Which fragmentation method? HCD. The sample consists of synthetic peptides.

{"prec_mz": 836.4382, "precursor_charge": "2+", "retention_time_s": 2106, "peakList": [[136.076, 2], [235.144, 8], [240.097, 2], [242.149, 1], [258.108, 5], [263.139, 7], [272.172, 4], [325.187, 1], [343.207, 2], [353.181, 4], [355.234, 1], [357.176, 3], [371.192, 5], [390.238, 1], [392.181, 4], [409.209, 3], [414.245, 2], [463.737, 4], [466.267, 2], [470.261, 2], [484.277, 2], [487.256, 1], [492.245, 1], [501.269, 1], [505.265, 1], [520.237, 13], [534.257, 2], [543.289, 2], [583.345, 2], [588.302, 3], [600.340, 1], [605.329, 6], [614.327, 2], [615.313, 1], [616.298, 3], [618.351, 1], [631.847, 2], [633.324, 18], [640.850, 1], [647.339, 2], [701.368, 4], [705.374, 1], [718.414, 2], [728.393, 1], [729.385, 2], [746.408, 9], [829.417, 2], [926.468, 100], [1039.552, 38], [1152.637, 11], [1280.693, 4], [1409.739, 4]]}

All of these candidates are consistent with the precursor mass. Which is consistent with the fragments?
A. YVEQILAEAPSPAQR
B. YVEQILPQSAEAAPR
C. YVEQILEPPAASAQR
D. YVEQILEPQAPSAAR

YVEQILPQSAEAAPR, labeled B.

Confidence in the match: 0.99
What each peak is:
136.076  imm(Y)
235.144  a2
240.097  int. EQ-H2O
242.149  int. QI
258.108  int. EQ
263.139  b2
272.172  y2
343.207  y3
353.181  int. EQI-H2O
355.234  int. QIL
357.176  int. VEQ
371.192  int. EQI
392.181  b3
414.245  y4
463.737  y9++
470.261  int. VEQI
484.277  int. EQIL
492.245  a4
520.237  b4
543.289  y5
605.329  a5
614.327  y6
615.313  b5-H2O
616.298  b5-NH3
631.847  y12-H2O++
633.324  b5
640.850  y12++
705.374  y13++
718.414  a6
728.393  b6-H2O
729.385  b6-NH3
746.408  b6
829.417  y8
926.468  y9
1039.552  y10
1152.637  y11
1280.693  y12
1409.739  y13